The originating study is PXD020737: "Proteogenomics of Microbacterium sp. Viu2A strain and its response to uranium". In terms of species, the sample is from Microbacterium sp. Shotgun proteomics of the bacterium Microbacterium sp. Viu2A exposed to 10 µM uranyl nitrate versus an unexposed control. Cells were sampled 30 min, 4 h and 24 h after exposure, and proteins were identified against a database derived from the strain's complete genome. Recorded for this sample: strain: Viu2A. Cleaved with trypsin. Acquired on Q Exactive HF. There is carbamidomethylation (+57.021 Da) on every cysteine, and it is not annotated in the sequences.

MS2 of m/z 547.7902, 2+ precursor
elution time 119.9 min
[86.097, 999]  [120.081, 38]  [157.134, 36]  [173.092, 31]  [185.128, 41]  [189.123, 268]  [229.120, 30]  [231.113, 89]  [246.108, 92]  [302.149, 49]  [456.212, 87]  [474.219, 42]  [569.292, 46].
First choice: SGTIDIFTAIG, probability 0.90
Mods: none; Chemical formula: C49H79N11O17; Calculated monoisotopic mass: 1093.5655 Da; Precursor error: +0.3 ppm; Share of listed intensity explained: 93%; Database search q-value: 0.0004; Protein match: 50S ribosomal protein L23 (rplW, A0ACD4B480); Protein positions: 97-107
Assignments:
ion	m/z
imm(L/I)	86.097
imm(F)	120.081
internal-AI-CO	157.134
internal-TA	173.092
internal-AI	185.128
y2	189.123
internal-ID	229.120
b3	246.108
b5-H2O	456.212
b5	474.219
b6-H2O	569.292